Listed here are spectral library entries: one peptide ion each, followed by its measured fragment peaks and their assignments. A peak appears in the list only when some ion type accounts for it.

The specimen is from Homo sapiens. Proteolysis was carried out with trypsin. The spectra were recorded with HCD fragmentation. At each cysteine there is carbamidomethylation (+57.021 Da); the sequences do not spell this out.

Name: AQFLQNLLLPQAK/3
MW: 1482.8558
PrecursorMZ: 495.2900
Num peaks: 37
120.081 26 imm F
129.102 12 y1-H2O
147.112 2 y1
183.076 9 b2-NH3
199.180 5 internal LL-CO
200.103 21 b2
200.139 2 y2-H2O
218.149 7 y2
222.133 6 y4++
226.118 18 internal PQ
227.175 2 internal LL
233.164 8 internal FL-CO
242.149 2 internal LQ
243.108 3 internal QN
261.159 2 internal FL
297.155 12 internal PQA
328.196 2 y3-H2O
329.180 5 y3-NH3
346.206 5 y3
347.169 19 b3
356.190 7 internal LQN
389.216 6 internal QFL
410.238 2 internal LPQA
425.249 3 y4-H2O
432.260 5 a4
443.260 100 y4
460.255 11 b4
503.260 3 internal FLQN
556.344 45 y5
588.314 10 b5
669.427 43 y6
685.328 9 b6-NH3
702.353 17 b6
782.514 2 y7
798.417 3 b7-NH3
815.438 8 b7
896.552 5 y8
Conf.: 0.99

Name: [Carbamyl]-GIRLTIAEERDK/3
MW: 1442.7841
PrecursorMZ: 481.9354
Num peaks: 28
147.113 14 y1
274.145 7 y4++
283.674 5 b5-H2O++
292.679 9 b5++
329.661 6 y5-H2O++
338.666 4 y5++
370.219 14 b3
374.184 25 y6++
418.240 8 y3
475.932 5 prec-H2O+++
476.263 6 prec-NH3+++
529.273 6 y4-H2O
547.283 35 y4
556.356 11 a5
566.340 25 b5-H2O
584.351 86 b5
615.845 5 y10++
649.344 16 b11++
659.301 6 y5-NH3
669.441 17 a6
676.326 63 y5
697.434 45 b6
729.349 9 y6-H2O
730.342 9 y6-NH3
747.362 100 y6
768.472 14 b7
860.446 11 y7
897.514 7 b8
Conf.: 0.99

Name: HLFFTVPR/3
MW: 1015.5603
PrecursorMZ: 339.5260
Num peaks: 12
110.072 8 imm H
120.081 29 imm F
175.118 32 y1
223.154 10 a2
251.150 32 b2
255.142 8 y2-NH3
272.171 100 y2
371.237 10 y3
380.207 21 b3-H2O
398.215 20 b3
472.288 12 y4
545.287 12 b4
Conf.: 0.99